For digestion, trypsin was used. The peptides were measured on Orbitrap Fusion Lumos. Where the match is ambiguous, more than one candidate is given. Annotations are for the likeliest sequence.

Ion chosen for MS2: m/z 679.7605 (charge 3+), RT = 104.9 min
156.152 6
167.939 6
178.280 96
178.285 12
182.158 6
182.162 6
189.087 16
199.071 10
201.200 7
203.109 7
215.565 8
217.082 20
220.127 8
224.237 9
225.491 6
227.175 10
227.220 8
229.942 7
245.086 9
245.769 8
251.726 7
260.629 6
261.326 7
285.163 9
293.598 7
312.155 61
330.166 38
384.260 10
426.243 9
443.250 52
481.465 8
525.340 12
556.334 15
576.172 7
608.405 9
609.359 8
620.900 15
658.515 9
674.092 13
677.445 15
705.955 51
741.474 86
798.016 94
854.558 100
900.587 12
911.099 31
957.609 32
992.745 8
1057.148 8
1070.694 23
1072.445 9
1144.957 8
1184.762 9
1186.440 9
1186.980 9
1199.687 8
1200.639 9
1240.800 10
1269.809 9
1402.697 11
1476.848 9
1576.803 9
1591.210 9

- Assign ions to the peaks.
  a2 189.087, b2-H2O 199.071, b2 217.082, int(IL) 227.175, b3-H2O 312.155, b3 330.166, b4 443.250, b5 556.334, b6-H2O 609.359, y13^2 620.900, p-NH3^3 674.092, y14^2 677.445, y15^2 705.955, y16^2 741.474, y17^2 798.016, y18^2 854.558, y9 900.587, y19^2 911.099, y10 957.609, y11 1070.694, y13 1240.800

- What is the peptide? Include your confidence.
  DTILLAGLGLIGGSIALAIKK, 99%

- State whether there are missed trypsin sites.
  Yes, 1: after K20.

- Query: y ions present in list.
  y9, y10, y11, y13, y14, y15, y16, y17, y18 and y19.

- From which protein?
  Prephenate dehydrogenase (tyrA, P20692), residues 6 to 26.

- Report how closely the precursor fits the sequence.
  Taking 679.7609 as the calculated m/z, the error equals -0.6 ppm.